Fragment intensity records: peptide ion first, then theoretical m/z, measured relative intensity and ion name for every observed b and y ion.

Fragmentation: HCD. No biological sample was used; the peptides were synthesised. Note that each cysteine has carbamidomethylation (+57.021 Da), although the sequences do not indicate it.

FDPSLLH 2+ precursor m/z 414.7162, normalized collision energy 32
1) {681.36, 3} (y6)
2) {566.33, 33} (y5)
3) {469.28, 35} (y4)
4) {382.24, 10} (y3)
5) {283.67, 42} (y5^2+)
6) {269.16, 33} (y2)
7) {263.10, 15} (b2)
8) {156.08, 100} (y1)

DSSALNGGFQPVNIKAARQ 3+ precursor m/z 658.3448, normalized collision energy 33
1) {1271.72, 1} (y11)
2) {1124.65, 10} (y10)
3) {996.59, 100} (y9)
4) {913.98, 2} (b18^2+)
5) {899.54, 7} (y8)
6) {842.47, 2} (y16^2+)
7) {806.95, 5} (y15^2+)
8) {800.47, 21} (y7)
9) {750.41, 18} (y14^2+)
10) {693.39, 27} (y13^2+)
11) {686.43, 9} (y6)
12) {664.88, 10} (y12^2+)
13) {636.36, 5} (y11^2+)
14) {573.35, 21} (y5)
15) {562.83, 7} (y10^2+)
16) {498.80, 46} (y9^2+)
17) {474.22, 5} (b5)
18) {450.27, 2} (y8^2+)
19) {445.25, 18} (y4)
20) {400.74, 5} (y7^2+)
21) {374.21, 8} (y3)
22) {361.14, 19} (b4)
23) {303.18, 3} (y2)
24) {290.10, 9} (b3)
25) {287.18, 1} (y5^2+)
26) {203.07, 11} (b2)
27) {147.08, 25} (y1)

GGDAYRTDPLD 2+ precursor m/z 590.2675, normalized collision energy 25
1) {1046.49, 17} (b10)
2) {950.46, 13} (y8)
3) {933.41, 51} (b9)
4) {879.42, 32} (y7)
5) {836.35, 94} (b8)
6) {721.33, 10} (b7)
7) {716.36, 16} (y6)
8) {620.28, 11} (b6)
9) {560.26, 5} (y5)
10) {533.25, 3} (y9^2+)
11) {523.75, 84} (b10^2+)
12) {467.21, 100} (b9^2+)
13) {464.18, 5} (b5)
14) {459.21, 6} (y4)
15) {418.68, 14} (b8^2+)
16) {344.18, 62} (y3)
17) {301.11, 19} (b4)
18) {247.13, 10} (y2)
19) {230.08, 22} (b3)
20) {134.04, 17} (y1)
21) {115.05, 3} (b2)

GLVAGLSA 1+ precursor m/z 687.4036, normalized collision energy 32
1) {598.36, 8} (b7)
2) {517.30, 5} (y6)
3) {511.32, 20} (b6)
4) {418.23, 15} (y5)
5) {398.24, 55} (b5)
6) {347.19, 6} (y4)
7) {341.22, 38} (b4)
8) {290.17, 7} (y3)
9) {270.18, 100} (b3)
10) {177.09, 49} (y2)
11) {171.11, 46} (b2)

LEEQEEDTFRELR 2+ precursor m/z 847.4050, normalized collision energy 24
1) {1519.69, 8} (b12)
2) {1406.61, 48} (b11)
3) {1065.53, 4} (y8)
4) {936.49, 14} (y7)
5) {873.35, 68} (b7)
6) {821.46, 100} (y6)
7) {758.32, 6} (b6)
8) {726.34, 99} (y11^2+)
9) {703.81, 6} (b11^2+)
10) {661.82, 52} (y10^2+)
11) {629.28, 7} (b5)
12) {597.79, 4} (y9^2+)
13) {533.27, 22} (y8^2+)
14) {468.75, 5} (y7^2+)
15) {411.24, 21} (y6^2+)
16) {288.20, 86} (y2)
17) {243.13, 4} (b2)
18) {175.12, 26} (y1)

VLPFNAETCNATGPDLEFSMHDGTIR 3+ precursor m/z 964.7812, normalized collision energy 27
1) {1675.77, 17} (y15)
2) {1574.73, 17} (y14)
3) {1517.71, 11} (y13)
4) {1340.59, 100} (y24^2+)
5) {1305.63, 22} (y11)
6) {1292.07, 22} (y23^2+)
7) {1218.53, 78} (y22^2+)
8) {1192.54, 28} (y10)
9) {1161.51, 50} (y21^2+)
10) {1125.99, 72} (y20^2+)
11) {1063.50, 33} (y9)
12) {1061.47, 94} (y19^2+)
13) {1010.95, 56} (y18^2+)
14) {930.93, 33} (y17^2+)
15) {916.43, 33} (y8)
16) {873.91, 28} (y16^2+)
17) {838.39, 56} (y15^2+)
18) {829.40, 17} (y7)
19) {787.87, 67} (y14^2+)
20) {759.36, 22} (y13^2+)
21) {698.36, 28} (y6)
22) {653.32, 17} (y11^2+)
23) {571.32, 11} (b5)
24) {561.30, 17} (y5)
25) {532.25, 17} (y9^2+)
26) {458.72, 11} (y8^2+)
27) {446.27, 28} (y4)
28) {349.68, 11} (y6^2+)
29) {310.21, 6} (b3)
30) {288.20, 6} (y2)
31) {213.16, 33} (b2)
32) {175.12, 11} (y1)

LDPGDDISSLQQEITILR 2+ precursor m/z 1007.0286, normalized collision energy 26
1) {1515.84, 4} (y13)
2) {1400.81, 5} (y12)
3) {1398.64, 1} (b13)
4) {1287.73, 23} (y11)
5) {1200.69, 9} (y10)
6) {1141.54, 1} (b11)
7) {1113.66, 6} (y9)
8) {1013.48, 3} (b10)
9) {1000.58, 11} (y8)
10) {950.49, 3} (y17^2+)
11) {900.39, 1} (b9)
12) {892.97, 100} (y16^2+)
13) {872.52, 7} (y7)
14) {813.36, 4} (b8)
15) {744.46, 3} (y6)
16) {726.33, 11} (b7)
17) {615.42, 3} (y5)
18) {613.25, 3} (b6)
19) {502.33, 9} (y4)
20) {498.22, 6} (b5)
21) {401.29, 3} (y3)
22) {288.20, 6} (y2)
23) {229.12, 1} (b2)
24) {175.12, 4} (y1)